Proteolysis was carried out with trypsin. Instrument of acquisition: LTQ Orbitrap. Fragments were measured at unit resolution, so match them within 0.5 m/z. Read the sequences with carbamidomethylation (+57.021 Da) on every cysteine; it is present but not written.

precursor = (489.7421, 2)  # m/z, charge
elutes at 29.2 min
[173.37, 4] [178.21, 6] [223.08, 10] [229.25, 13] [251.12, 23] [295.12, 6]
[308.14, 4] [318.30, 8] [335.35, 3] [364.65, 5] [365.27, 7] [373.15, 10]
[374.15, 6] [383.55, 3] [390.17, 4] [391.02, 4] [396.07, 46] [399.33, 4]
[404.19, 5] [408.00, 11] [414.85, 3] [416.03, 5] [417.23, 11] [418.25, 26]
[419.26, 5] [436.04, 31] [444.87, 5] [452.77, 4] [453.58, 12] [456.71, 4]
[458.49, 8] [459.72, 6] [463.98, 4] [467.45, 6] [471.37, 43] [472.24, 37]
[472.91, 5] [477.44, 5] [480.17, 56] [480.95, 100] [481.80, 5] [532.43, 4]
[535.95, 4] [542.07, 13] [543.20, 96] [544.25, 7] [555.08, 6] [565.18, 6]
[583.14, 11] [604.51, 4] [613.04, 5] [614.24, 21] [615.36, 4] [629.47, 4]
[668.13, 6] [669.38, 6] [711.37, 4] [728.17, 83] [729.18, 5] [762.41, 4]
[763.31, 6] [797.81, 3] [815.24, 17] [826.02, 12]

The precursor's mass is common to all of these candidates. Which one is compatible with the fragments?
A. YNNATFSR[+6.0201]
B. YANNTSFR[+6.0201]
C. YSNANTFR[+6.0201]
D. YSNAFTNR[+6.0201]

YSNAFTNR[+6.0201], listed as D. The number of matched b and y ions is 4 for A, 4 for B, 10 for C and 13 for D.

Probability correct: 0.99
Explained peaks: y_2 (295.12), y_3 (396.07), y_4 (543.20), y_5 (614.24), y_6 (728.17), y_7 (815.24), b_2 (251.12), b_4 (436.04), b_5 (583.14), b_4-H2O (418.25), b_5-H2O (565.18), a_2 (223.08), y_7^2 or a_4 (408.00), parent-H2O^2 (480.95), b_4-H2O+i (419.26), y_4+i (544.25), y_5+i (615.36), y_6+i (729.18)